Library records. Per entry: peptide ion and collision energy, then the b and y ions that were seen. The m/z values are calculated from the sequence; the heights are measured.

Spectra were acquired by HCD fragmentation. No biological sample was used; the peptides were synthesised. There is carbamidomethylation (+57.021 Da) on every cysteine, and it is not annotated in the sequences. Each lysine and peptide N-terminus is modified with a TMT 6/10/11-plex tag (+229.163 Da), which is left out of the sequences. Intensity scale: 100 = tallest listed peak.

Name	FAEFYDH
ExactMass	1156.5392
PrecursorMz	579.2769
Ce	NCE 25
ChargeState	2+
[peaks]
156.0768(100%) <y1>
271.1037(41%) <y2>
377.2386(4%) <b1>
434.1670(8%) <y3>
448.2757(3%) <b2>
577.3184(23%) <b3>
581.2354(8%) <y4>
724.3867(25%) <b4>
781.3151(1%) <y6>
887.4501(23%) <b5>
1002.4770(83%) <b6>

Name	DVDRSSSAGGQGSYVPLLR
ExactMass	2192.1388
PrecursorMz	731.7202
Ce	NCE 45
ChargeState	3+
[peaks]
175.1190(100%) <y1>
288.2030(14%) <y2>
345.1971(54%) <b1>
358.2004(6%) <b4++>
401.2871(6%) <y3>
401.7165(2%) <b5++>
444.2656(15%) <b2>
488.7485(5%) <b7++>
498.3398(41%) <y4>
524.2670(4%) <b8++>
552.7778(6%) <b9++>
559.2925(44%) <b3>
581.2885(8%) <b10++>
597.4083(8%) <y5>
645.3178(19%) <b11++>
673.8286(21%) <b12++>
715.3936(2%) <b4>
717.3445(19%) <b13++>
760.4716(4%) <y6>
798.8762(7%) <b14++>
847.5036(3%) <y7>
904.5251(8%) <y8>
1032.5836(2%) <y9>
1089.6051(3%) <y10>
1104.5483(3%) <b9>
1146.6266(5%) <y11>
1304.6957(2%) <y13>
1391.7278(2%) <y14>

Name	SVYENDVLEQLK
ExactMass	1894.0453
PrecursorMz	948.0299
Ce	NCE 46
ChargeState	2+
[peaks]
317.2022(100%) <b1>
376.2757(38%) <y1>
416.2707(58%) <b2>
489.3598(17%) <y2>
579.3340(31%) <b3>
617.4184(11%) <y3>
708.3766(23%) <b4>
746.4610(6%) <y4>
822.4195(10%) <b5>
859.5450(5%) <y5>
937.4465(78%) <b6>
958.6135(2%) <y6>
1036.5149(13%) <b7>
1149.5989(4%) <b8>
1278.6415(2%) <b9>

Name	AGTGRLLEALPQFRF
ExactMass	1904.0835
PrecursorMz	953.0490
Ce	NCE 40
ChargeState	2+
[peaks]
166.0863(8%) <y1>
301.2073(70%) <b1>
322.1874(55%) <y2>
358.2288(35%) <b2>
449.7872(8%) <b7++>
459.2765(27%) <b3>
469.2558(32%) <y3>
514.3085(83%) <b8++>
516.2979(18%) <b4>
549.8271(92%) <b9++>
597.3143(10%) <y4>
606.3691(100%) <b10++>
654.8955(43%) <b11++>
672.3990(50%) <b5>
694.3671(88%) <y5>
718.9248(100%) <b12++>
785.4831(8%) <b6>
792.4590(25%) <b13++>
802.9490(15%) <y14++>
807.4512(15%) <y6>
870.5095(52%) <b14++>
878.4883(92%) <y7>
898.5671(15%) <b7>
1007.5309(20%) <y8>
1027.6097(85%) <b8>
1098.6469(43%) <b9>
1120.6150(25%) <y9>
1211.7310(60%) <b10>
1233.6990(35%) <y10>
1436.8423(10%) <b12>
1583.9106(15%) <b13>

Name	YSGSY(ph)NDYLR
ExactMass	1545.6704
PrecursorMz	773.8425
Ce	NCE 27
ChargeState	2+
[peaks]
175.1190(50%) <y1>
288.2030(10%) <y2>
393.2336(40%) <b1>
451.2664(100%) <y3>
480.2656(18%) <b2>
537.2870(5%) <b3>
624.3190(5%) <b4>
1067.4193(7%) <y8>
1096.4186(46%) <b7>
1154.4514(14%) <y9>
1259.4819(10%) <b8>
1372.5660(11%) <b9>

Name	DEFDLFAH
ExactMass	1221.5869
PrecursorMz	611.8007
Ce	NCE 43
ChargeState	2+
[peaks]
156.0768(65%) <y1>
227.1139(9%) <y2>
345.1971(8%) <b1>
474.2397(13%) <b2>
621.3082(7%) <b3>
736.3351(100%) <b4>
849.4192(18%) <b5>
996.4876(4%) <b6>

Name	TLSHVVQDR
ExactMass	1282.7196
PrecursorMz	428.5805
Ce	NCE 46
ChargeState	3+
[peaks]
175.1190(85%) <y1>
290.1459(10%) <y2>
331.2179(100%) <b1>
334.7001(4%) <b4++>
418.2045(15%) <y3>
444.3019(80%) <b2>
517.2729(37%) <y4>
531.3340(86%) <b3>
616.3413(18%) <y5>
668.3929(5%) <b4>
753.4002(2%) <y6>
840.4323(2%) <y7>

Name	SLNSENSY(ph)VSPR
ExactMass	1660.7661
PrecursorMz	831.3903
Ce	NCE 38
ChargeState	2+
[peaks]
175.1190(100%) <y1>
272.1717(88%) <y2>
317.2022(73%) <b1>
359.2037(42%) <y3>
430.2863(46%) <b2>
458.2722(15%) <y4>
544.3292(45%) <b3>
631.3613(29%) <b4>
760.4039(36%) <b5>
788.3339(15%) <y6>
874.4468(34%) <b6>
902.3768(35%) <y7>
961.4788(26%) <b7>
1031.4193(10%) <y8>
1118.4514(23%) <y9>
1204.5084(16%) <b8>
1232.4943(20%) <y10>
1303.5769(14%) <b9>
1345.5784(16%) <y11>
1390.6089(13%) <b10>
1487.6616(20%) <b11>

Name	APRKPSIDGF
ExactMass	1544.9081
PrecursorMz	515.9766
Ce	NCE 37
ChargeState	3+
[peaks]
166.0863(100%) <y1>
223.1077(46%) <y2>
277.6842(23%) <b3++>
301.2073(69%) <b1>
338.1347(8%) <y3>
456.3132(15%) <b4++>
548.3556(23%) <b6++>
554.3612(15%) <b3>
574.8349(8%) <y8++>
604.8976(15%) <b7++>
623.3613(77%) <y9++>
635.3035(31%) <y6>
662.4111(31%) <b8++>
690.9218(15%) <b9++>
992.5614(8%) <y7>

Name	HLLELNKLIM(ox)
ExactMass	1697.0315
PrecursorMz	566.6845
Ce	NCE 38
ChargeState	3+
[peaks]
166.0532(67%) <y1>
184.1182(4%) <b1++>
240.6602(12%) <b2++>
279.1373(30%) <y2>
297.2023(26%) <b3++>
361.7236(97%) <b4++>
367.2291(64%) <b1>
392.2214(3%) <y3>
418.2656(21%) <b5++>
475.2870(23%) <b6++>
480.3132(88%) <b2>
593.3973(38%) <b3>
653.9160(100%) <b7++>
710.4580(53%) <b8++>
722.4398(66%) <b4>
749.4792(4%) <y4>
767.0001(8%) <b9++>
835.5239(10%) <b5>
863.5222(5%) <y5>
949.5668(7%) <b6>

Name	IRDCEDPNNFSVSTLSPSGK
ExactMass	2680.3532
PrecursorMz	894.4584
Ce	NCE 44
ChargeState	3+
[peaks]
250.1813(2%) <b2++>
307.6948(12%) <b3++>
309.1946(2%) <y4++>
343.2543(10%) <b1>
376.2757(15%) <y1>
387.7101(3%) <b4++>
433.2972(25%) <y2>
452.2314(11%) <b5++>
499.3554(6%) <b2>
509.7449(100%) <b6++>
520.3292(28%) <y3>
558.2713(5%) <b7++>
614.3823(12%) <b3>
615.2927(14%) <b8++>
617.3820(47%) <y4>
672.3142(18%) <b9++>
704.4140(21%) <y5>
745.8484(3%) <b10++>
789.3644(6%) <b11++>
817.4981(5%) <y6>
903.4556(11%) <b5>
918.5458(2%) <y7>
1005.5778(3%) <y8>
1018.4825(59%) <b6>
1229.5782(5%) <b8>
1343.6211(4%) <b9>

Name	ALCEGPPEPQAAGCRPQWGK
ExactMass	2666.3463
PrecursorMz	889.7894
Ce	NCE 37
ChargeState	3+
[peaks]
301.2073(77%) <b1>
376.2757(21%) <y1>
414.2914(58%) <b2>
433.2972(31%) <y2>
500.7981(7%) <y6++>
574.3220(34%) <b3>
619.3765(21%) <y3>
680.3613(14%) <y10++>
703.3646(55%) <b4>
760.3861(93%) <b5>
792.9169(100%) <y12++>
844.4879(56%) <y5>
857.4388(17%) <b6>
905.9647(25%) <y14++>
912.4401(10%) <b15++>
954.4916(39%) <b7>
983.0018(45%) <y16++>
1024.9958(8%) <b17++>
1083.5342(38%) <b8>
1127.5383(12%) <y18++>
1184.0804(7%) <y19++>
1359.7153(7%) <y10>
1584.8267(14%) <y12>